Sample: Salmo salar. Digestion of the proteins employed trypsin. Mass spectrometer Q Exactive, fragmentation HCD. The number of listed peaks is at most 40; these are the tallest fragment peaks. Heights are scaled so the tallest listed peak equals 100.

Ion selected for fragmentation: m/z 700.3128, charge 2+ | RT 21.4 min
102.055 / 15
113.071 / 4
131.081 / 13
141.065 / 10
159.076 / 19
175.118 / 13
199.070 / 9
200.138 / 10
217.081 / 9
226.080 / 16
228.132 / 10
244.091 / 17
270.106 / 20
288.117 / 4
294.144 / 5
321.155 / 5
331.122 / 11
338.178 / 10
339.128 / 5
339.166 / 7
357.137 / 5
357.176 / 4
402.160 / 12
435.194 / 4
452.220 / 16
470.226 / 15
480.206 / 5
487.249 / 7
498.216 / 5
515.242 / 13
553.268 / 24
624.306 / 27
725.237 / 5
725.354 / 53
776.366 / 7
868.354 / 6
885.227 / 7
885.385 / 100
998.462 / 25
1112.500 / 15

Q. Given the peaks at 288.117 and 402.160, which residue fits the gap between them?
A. The two peaks differ by 114.043; this matches asparagine (N), residue mass 114.043.

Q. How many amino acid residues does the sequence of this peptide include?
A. The peptide is 12 residues long.

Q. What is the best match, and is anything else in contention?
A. ASENLC(cam)TATNYR (0.90)

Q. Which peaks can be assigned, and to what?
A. 175.12 y1 | 338.18 y2 | 452.22 y3 | 553.27 y4 | 624.31 y5 | 725.35 y6 | 885.39 y7 | 998.46 y8 | 1112.50 y9 | 159.08 b2 | 288.12 b3 | 402.16 b4 | 515.24 b5 | 321.16 y2-NH3 | 435.19 y3-NH3 | 868.35 y7-NH3 | 141.07 b2-H2O | 270.11 b3-H2O | 498.22 b5-NH3 | 131.08 a2 | 487.25 a5 | 199.07 int. SE-H2O | 200.14 int. NL-CO | 217.08 int. SE | 226.08 int. EN-H2O | 228.13 int. NL | 244.09 int. EN | 331.12 int. SEN | 339.17 int. ENL-H2O | 357.18 int. ENL | 102.06 imm(E)

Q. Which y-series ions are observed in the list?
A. y1, y2, y3, y4, y5, y6, y7, y8 and y9.